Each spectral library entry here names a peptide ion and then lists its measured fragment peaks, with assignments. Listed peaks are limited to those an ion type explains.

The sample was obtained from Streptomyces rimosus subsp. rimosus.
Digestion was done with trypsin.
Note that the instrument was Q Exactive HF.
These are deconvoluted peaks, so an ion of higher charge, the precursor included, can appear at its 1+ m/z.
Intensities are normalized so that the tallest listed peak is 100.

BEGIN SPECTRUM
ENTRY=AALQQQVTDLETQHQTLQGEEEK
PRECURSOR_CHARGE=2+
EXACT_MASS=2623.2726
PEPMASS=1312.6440
Ion m/z	Relative	annotation
242.150	8	int(LQ)
256.165	4	b3
257.125	7	int(QQ)
384.225	7	b4
512.285	8	b5
591.263	19	y5
640.343	11	b6
702.296	6	y6-NH3
719.320	8	y6
739.411	8	b7
832.405	8	y7
933.455	16	y8
955.484	4	b9
1061.512	9	y9
1176.053	4	y20-H2O++
1198.574	17	y10
1308.627	4	y11-H2O
1326.623	4	y11
1409.653	5	y12-H2O
1427.678	17	y12
1556.716	13	y13
1669.806	17	y14
1784.824	13	y15
1885.884	43	y16
1905.962	4	b17
1984.961	9	y17
2034.028	4	b18
2095.979	8	y18-NH3
2223.042	7	y19-H2O
2482.194	6	y21
2624.288	100	precursor
END SPECTRUM
Estimated confidence: confident

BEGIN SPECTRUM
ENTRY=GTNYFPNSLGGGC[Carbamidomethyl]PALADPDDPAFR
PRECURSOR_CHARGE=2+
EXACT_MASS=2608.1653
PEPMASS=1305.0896
Ion m/z	Relative	annotation
212.104	3	int(PN)
255.109	3	b3-H2O
273.121	9	b3
299.136	5	int(PNS)
408.190	9	a4
436.184	6	b4
468.246	3	int(PALAD)
490.279	100	y4
555.259	5	a5
566.228	4	b5-NH3
583.252	5	b5
605.307	17	y5
799.355	4	y16-H2O++
817.386	85	y7
932.413	12	y8
1003.448	11	y9
1005.466	3	y20-NH3++
1116.534	7	y10
1284.626	26	y12
1444.664	4	y13
1501.679	6	y14
1558.694	5	y15
1559.706	5	y15 isotope
1615.720	28	y16
1728.803	7	y17
1815.835	6	y18
2009.891	3	y20-NH3
2026.932	12	y20
2174.002	4	y21
END SPECTRUM
Estimated confidence: confident